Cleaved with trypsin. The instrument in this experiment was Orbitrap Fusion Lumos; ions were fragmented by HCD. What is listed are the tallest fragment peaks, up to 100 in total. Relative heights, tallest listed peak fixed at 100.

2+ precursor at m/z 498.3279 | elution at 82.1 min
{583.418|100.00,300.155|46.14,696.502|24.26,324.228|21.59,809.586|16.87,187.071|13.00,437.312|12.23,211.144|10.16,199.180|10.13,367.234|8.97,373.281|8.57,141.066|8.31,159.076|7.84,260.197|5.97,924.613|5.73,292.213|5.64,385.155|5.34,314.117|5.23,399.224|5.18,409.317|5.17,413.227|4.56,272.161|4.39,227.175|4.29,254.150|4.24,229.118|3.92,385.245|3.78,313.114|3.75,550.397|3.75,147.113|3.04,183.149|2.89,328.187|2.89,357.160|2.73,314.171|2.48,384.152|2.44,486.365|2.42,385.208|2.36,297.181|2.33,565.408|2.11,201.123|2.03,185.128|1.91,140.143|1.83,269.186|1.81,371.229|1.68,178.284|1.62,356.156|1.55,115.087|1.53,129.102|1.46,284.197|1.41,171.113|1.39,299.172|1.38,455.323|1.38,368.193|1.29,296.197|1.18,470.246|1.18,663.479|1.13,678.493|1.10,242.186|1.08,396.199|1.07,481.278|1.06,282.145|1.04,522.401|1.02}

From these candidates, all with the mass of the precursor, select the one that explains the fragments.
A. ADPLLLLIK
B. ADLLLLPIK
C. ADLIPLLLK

The answer is C.

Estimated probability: 99%
Labelled peaks: 129.102 = y1-18; 147.113 = y1; 159.076 = a2; 183.149 = int. IP-28; 187.071 = b2; 199.180 = int. LI-28; 201.123 = int. DL-28; 211.144 = int. IP; 227.175 = int. LI; 229.118 = int. DL; 242.186 = y2-18; 260.197 = y2; 272.161 = a3; 282.145 = b3-18; 292.213 = y5(2+); 300.155 = b3; 324.228 = int. LIP; 373.281 = y3; 437.312 = int. LIPL; 486.365 = y4; 583.418 = y5; 696.502 = y6; 809.586 = y7; 924.613 = y8